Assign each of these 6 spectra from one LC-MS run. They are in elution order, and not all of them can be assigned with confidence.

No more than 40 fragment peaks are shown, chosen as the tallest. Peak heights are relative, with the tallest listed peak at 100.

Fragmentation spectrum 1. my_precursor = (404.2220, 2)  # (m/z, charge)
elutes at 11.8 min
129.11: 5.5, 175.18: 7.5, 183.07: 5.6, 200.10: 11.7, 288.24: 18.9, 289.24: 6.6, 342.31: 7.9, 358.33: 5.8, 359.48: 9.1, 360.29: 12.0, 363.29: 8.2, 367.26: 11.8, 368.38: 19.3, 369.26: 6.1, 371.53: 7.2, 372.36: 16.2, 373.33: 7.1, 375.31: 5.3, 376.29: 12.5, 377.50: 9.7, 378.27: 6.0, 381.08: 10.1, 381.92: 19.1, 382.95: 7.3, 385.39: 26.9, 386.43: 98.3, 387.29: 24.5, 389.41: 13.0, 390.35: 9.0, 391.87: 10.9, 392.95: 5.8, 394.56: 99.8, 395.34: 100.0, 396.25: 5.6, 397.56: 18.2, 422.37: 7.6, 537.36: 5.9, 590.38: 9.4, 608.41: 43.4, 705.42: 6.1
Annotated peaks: y3 +KFK = 422.37, y4 +D = 537.36, y5 +A = 608.41, b2 +AQ = 200.10, b4 +AD = 386.43, y1-H2O = 129.11, y5-H2O = 590.38, b2-NH3 = 183.07, a4 = 358.33, precursor-H2O 2+ = 395.34, b4 iso1 = 387.29
Likeliest peptide: AQADKFK, 70%

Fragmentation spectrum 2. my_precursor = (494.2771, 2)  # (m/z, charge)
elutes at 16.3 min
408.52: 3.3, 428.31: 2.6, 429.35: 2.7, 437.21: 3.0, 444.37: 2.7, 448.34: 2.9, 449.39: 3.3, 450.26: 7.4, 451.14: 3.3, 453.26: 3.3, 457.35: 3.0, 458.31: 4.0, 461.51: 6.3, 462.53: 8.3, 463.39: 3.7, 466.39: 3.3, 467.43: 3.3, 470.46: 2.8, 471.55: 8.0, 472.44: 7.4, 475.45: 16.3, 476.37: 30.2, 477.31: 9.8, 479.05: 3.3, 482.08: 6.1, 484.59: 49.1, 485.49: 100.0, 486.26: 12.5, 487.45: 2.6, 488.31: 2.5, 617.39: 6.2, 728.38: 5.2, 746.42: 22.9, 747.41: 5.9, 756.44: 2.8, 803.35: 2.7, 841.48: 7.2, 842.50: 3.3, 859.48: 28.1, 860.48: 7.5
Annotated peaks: y5 = 617.39, y6 +E = 746.42, y7 +L = 859.48, precursor-H2O 2+ = 485.49, y6 iso1 = 747.41, y7 iso1 = 860.48
Likeliest peptide: KLEENNLK, 90%
Chemical formula: C42H74N12O15 | Order not shown by the fragments: E4-K8

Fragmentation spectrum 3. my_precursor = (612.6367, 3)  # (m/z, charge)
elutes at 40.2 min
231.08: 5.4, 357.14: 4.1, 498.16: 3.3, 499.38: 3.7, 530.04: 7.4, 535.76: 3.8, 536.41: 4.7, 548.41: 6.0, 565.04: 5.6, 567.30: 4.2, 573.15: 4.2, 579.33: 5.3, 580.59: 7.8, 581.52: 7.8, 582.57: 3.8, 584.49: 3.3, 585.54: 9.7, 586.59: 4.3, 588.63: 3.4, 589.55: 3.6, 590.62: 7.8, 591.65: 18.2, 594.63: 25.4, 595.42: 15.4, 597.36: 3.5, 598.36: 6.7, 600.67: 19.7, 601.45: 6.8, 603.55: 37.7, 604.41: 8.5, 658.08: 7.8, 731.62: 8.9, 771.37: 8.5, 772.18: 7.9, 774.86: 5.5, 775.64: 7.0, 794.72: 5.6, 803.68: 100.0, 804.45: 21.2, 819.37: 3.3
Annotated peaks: y5 = 603.55, y10 2+ = 565.04, y11 2+ +A = 600.67, y12 2+ +D = 658.08, y15 2+ +GSM(+15.99) = 803.68, y5-H2O = 585.54, y6 or y13 2+ = 731.62, y5-H2O iso1 = 586.59, y5 iso1 = 604.41
Likeliest peptide: TEGSM(+15.99)DAGNLIKPM(+15.99)LAR, 95%
Chemical formula: C75H130N22O27S2 | Protein match: Chaperone protein ClpB (clpB, Q187Y8) | Order not shown by the fragments: T1-E2, G3-M5, G8-K12, P13-R17

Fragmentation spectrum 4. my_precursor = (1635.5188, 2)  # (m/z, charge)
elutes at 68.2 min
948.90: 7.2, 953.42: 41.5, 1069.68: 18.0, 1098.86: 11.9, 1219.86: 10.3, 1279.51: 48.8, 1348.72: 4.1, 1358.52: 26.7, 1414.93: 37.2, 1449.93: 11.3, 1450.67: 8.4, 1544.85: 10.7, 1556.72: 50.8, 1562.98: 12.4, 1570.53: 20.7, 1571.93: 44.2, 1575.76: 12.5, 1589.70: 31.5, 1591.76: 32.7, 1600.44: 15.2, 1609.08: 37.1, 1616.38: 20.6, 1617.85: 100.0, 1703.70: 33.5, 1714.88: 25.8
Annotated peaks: none
Likeliest peptide: no reliable match

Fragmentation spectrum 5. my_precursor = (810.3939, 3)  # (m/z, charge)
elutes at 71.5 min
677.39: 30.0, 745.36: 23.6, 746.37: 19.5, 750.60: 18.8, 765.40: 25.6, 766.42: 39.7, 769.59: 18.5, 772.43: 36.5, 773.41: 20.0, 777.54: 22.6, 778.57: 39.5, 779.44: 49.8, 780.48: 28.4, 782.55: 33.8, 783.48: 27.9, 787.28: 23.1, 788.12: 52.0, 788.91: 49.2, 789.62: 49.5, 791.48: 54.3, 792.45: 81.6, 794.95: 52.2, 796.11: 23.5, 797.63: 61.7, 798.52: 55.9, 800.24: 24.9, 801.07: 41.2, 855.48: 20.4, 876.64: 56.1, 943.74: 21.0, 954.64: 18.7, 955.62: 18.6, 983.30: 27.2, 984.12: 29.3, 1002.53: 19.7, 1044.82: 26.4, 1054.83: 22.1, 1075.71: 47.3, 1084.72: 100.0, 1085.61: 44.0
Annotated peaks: none
Likeliest peptide: no peptide assigned

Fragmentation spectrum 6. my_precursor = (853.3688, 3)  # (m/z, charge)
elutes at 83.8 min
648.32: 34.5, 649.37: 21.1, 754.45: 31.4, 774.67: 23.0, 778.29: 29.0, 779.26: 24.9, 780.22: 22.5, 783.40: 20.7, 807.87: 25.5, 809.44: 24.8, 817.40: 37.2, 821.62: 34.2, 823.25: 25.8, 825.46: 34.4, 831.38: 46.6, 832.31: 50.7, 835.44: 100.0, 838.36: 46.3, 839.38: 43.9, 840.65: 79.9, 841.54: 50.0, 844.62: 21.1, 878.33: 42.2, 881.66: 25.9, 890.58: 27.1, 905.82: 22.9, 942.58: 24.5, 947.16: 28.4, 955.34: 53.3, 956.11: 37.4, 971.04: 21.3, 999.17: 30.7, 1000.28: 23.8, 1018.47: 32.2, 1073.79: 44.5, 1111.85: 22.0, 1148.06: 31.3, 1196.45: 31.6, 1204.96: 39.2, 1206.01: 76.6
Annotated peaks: none
Likeliest peptide: unknown

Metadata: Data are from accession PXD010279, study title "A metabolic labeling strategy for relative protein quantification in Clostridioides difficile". Organism: Clostridioides difficile 630. The study establishes 15N metabolic labeling for relative protein quantification in Clostridioides difficile 630Δerm. Cytosolic proteomes of cells grown in complex medium (BHI) and two minimal media (CDMM, CDCM), harvested in late exponential and early stationary phase in biological triplicates, were spiked with a 15N-labelled heavy standard and compared with label-free quantification (NSAF, LFQ). Recorded for this sample: strain: 630Δerm; material: cells; extract: cytosolic protein fraction; medium: brain heart infusion (BHI) complex medium; time: early stationary phase; internal standard: 15N-labelled cells grown on 15N-CDCM. Enzyme: trypsin. The peptide ions were fragmented by CID; the mass spectrometer was LTQ Orbitrap Velos. Fragment m/z values are accurate only to about 0.5.